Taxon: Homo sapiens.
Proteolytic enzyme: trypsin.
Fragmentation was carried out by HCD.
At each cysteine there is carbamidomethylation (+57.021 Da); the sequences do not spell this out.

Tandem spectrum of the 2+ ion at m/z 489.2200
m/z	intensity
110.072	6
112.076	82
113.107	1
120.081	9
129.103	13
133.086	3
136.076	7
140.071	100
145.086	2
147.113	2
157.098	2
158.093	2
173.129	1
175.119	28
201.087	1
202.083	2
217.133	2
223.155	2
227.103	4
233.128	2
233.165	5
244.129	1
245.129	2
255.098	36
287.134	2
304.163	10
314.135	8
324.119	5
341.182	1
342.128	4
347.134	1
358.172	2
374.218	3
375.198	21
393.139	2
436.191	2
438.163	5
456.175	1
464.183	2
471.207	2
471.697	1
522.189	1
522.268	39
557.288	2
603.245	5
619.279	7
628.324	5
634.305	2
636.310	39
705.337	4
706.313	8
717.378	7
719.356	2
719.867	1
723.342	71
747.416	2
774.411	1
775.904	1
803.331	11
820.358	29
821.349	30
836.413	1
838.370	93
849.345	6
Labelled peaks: 112.08 -> a(1), 120.08 -> imm F, 140.07 -> b(1), 158.09 -> y(1)-17, 175.12 -> y(1), 201.09 -> AE internal, 202.08 -> SN internal, 227.10 -> a(2), 255.10 -> b(2), 287.13 -> y(2)-17, 304.16 -> y(2), 314.14 -> a(3), 324.12 -> b(3)-18, 342.13 -> b(3), 358.17 -> y(3)-17, 375.20 -> y(3), 438.16 -> b(4)-18, 456.18 -> b(4), 522.27 -> y(4), 603.25 -> b(5), 619.28 -> y(5)-17, 636.31 -> y(5), 705.34 -> y(6)-18, 706.31 -> y(6)-17, 723.34 -> y(6), 820.36 -> y(7)-18, 821.35 -> y(7)-17, 838.37 -> y(7)
Match: [Acetyl]-PDSNFAER
How sure: firm, 99%
Alternatives: none
Theoretical neutral mass: 976.4250 Da
Error: +0.4 ppm
Matched intensity: 86%
Neutral mass: 976.425 Da